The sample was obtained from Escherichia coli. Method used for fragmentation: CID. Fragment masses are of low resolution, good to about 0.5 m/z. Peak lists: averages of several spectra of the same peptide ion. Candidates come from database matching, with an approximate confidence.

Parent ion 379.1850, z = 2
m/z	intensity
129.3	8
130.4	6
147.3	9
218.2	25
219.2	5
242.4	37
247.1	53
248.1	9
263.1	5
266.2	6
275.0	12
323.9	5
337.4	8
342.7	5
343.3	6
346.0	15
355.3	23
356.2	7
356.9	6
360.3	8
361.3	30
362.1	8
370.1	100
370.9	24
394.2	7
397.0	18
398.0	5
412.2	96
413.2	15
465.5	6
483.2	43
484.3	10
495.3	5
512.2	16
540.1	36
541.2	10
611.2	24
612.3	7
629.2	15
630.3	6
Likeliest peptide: Q(pyro)YAGHAK
Conf.: 0.99
Modifications: cyclisation to pyroglutamate on Q1; Monoisotopic mass: 756.3555 Da
Ion assignments: 147.3: y1 | 218.2: y2 | 355.3: y3 | 412.2: y4 | 483.2: y5 | 242.4: y5++ | 323.9: y6++ | 275.0: b2 | 346.0: b3 | 540.1: b5 | 611.2: b6 | 394.2: y4-H2O | 629.2: y6-NH3 | 247.1: a2 | 512.2: a5 | 370.1: parent-H2O++ | 356.2: y3 isotope | 413.2: y4 isotope | 484.3: y5 isotope | 541.2: b5 isotope | 612.3: b6 isotope | 630.3: y6-NH3 isotope